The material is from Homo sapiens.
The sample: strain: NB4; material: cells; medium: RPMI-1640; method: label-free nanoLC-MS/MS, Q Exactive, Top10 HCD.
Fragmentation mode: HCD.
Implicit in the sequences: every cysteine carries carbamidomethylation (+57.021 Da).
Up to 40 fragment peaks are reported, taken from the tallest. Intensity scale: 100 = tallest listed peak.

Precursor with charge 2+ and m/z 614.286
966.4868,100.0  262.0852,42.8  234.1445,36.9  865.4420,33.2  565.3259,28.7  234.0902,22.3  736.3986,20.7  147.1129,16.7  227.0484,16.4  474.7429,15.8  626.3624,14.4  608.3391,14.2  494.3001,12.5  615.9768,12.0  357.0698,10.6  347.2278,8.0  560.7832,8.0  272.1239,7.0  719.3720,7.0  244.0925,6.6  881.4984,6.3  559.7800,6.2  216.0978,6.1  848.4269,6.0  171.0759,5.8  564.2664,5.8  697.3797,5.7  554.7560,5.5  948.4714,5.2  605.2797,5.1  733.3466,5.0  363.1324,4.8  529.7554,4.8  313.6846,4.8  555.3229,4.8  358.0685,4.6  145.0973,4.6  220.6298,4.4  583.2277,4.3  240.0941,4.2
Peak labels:
147.11,y1
234.09,a2
234.14,y2
262.09,b2
347.23,y3
363.13,b3
474.74,y8-H2O²⁺
494.30,y4
554.76,y9-H2O²⁺
605.28,p-H2O²⁺
608.34,y5
719.37,y6-NH3
736.40,y6
865.44,y7
948.47,y8-H2O
966.49,y8
Hits:
- TCTEQNFISK [high]
Theoretical neutral mass: 1226.5601 Da
Intensity explained: 65%
Backbone bonds with an ion: 8 of 9
Taxon: Homo sapiens
Stretches of unproven order: T1-C2